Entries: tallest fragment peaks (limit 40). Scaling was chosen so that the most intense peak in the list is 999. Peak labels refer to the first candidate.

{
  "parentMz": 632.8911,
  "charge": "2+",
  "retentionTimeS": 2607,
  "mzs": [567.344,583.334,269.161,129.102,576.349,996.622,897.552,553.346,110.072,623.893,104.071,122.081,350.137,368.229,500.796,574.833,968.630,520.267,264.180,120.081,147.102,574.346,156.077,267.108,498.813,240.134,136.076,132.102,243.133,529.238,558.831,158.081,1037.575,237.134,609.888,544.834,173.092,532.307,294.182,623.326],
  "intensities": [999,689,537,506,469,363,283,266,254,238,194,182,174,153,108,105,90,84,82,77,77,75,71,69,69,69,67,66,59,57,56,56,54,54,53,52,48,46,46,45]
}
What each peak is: 132.102 y1, 269.161 y2, 368.229 y3, 897.552 b7, 996.622 b8, 498.813 b8++, 567.344 b9++, 558.831 b9-NH3++, 968.630 a8, 237.134 internal VH, 243.133 internal LE, 110.072 imm. H
What it could be:
1. REKKILEVHI (good)
Modified residues: none
Calculated mass: 1263.7663 Da
Intensity explained: 42%
Cleavages seen: 3 of 9
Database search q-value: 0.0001
Protein: DnaJ homolog subfamily A member 1 (DNAJA1, P31689)
Position in protein: 203-212
Organism: Homo sapiens
Observed mass: 1263.768 Da

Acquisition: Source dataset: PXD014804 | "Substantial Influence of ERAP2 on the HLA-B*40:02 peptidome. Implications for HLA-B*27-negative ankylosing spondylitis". The biological material was derived from Homo sapiens. Sample details: strain: HMy2.C1R transfected with HLA-B*40:02; material: B lymphoblastoid cells; extract: HLA class I-bound peptides (W6/32 immunoaffinity, acid elution). Was there a digestion step? No, the peptides were measured without protease treatment. Data were collected with HCD fragmentation on Q Exactive.